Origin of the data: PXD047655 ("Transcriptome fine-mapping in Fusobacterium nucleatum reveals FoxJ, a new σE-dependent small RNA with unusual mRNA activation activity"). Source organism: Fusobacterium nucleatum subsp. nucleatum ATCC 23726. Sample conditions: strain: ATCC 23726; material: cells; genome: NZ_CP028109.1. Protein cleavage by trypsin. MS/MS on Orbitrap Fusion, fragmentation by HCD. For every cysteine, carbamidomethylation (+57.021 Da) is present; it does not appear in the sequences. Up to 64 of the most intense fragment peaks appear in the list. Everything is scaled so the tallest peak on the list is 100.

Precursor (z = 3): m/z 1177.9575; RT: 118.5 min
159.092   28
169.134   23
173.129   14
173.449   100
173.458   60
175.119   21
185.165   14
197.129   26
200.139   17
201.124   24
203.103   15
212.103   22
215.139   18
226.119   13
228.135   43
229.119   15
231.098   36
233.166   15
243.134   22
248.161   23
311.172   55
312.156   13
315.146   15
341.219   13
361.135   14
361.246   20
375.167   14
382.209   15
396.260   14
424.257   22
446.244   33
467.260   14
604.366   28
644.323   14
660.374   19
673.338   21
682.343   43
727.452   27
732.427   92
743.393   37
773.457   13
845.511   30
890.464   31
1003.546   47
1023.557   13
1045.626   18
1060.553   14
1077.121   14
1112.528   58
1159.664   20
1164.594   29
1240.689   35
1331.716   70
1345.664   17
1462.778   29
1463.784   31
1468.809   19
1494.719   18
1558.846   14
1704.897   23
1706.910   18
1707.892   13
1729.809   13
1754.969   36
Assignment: TEIGKDVFIGSDTMLVAPVNIGDNSLIGAGSVITK
ID confidence: firm, 99%
Could also be: none
Mods: none
Error: -1.0 ppm
Intensity explained: 44%
Backbone bonds with an ion: 17 of 34
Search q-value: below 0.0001
Order not shown by the fragments: T1-E2, I3-D6, G10-T13, L15-A17, P18-V19, N20-I21, G22-D23, S25-L26, G28-A29, G30-V32, T34-K35
Assigned peaks: 203.103 -> a2 | 231.098 -> b2 | 248.161 -> y2 | 311.172 -> internal-PVN | 361.135 -> internal-GSDT | 361.246 -> y3 | 382.209 -> internal-APVN | 424.257 -> internal-PVNI | 604.366 -> y6 | 644.323 -> b6 | 673.338 -> b13-H2O^2+ | 682.343 -> b13^2+ | 732.427 -> y8 | 743.393 -> b7 | 845.511 -> y9 | 890.464 -> b8 | 1003.546 -> b9 | 1045.626 -> y11 | 1159.664 -> y12 | 1331.716 -> y14 | 1345.664 -> b13-H2O | 1494.719 -> b14 | 1558.846 -> y16 | 1706.910 -> y34-H2O^2+ | 1754.969 -> y18